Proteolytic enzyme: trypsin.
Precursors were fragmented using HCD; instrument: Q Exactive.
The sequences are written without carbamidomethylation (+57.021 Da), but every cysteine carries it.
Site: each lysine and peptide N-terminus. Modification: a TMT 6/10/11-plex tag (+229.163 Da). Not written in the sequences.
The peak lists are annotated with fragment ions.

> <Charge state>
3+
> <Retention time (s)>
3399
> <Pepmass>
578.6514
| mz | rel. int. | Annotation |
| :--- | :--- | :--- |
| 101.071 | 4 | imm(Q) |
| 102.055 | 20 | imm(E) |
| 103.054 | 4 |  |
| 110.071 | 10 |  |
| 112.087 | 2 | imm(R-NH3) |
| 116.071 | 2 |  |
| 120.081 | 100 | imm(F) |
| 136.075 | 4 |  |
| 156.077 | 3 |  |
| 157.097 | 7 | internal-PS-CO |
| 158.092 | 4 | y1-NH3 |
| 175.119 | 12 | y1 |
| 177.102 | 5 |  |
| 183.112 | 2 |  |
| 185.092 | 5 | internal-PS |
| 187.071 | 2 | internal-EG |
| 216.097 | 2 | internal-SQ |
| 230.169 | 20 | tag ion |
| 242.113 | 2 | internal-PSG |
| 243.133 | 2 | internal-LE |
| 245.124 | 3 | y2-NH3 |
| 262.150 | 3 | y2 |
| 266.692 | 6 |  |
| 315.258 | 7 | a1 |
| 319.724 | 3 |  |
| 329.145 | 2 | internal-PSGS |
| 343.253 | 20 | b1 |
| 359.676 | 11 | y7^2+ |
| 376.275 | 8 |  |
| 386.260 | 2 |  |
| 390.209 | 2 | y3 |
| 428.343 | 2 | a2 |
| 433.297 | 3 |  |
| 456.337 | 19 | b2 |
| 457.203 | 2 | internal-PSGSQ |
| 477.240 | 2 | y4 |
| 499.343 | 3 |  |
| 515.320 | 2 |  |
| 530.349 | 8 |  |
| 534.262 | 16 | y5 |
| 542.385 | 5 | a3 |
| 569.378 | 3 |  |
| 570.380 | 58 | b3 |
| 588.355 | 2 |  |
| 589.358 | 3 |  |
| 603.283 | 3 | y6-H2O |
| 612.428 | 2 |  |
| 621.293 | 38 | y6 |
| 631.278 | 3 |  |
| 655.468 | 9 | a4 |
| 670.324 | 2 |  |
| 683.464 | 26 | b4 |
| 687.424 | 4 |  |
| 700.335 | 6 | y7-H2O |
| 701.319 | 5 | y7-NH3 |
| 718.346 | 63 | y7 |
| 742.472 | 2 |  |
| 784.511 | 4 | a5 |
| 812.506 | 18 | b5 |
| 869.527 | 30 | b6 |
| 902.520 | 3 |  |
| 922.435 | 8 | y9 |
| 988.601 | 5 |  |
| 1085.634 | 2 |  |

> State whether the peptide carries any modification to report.
Nope.

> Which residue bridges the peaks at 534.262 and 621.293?
Measured gap 87.031 versus residue mass 87.032: a match to serine (S).

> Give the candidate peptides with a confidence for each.
LLNLEGFPSGSQSR (confident)

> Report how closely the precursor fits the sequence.
The m/z calculates to 578.6510, so the error is +0.7 ppm.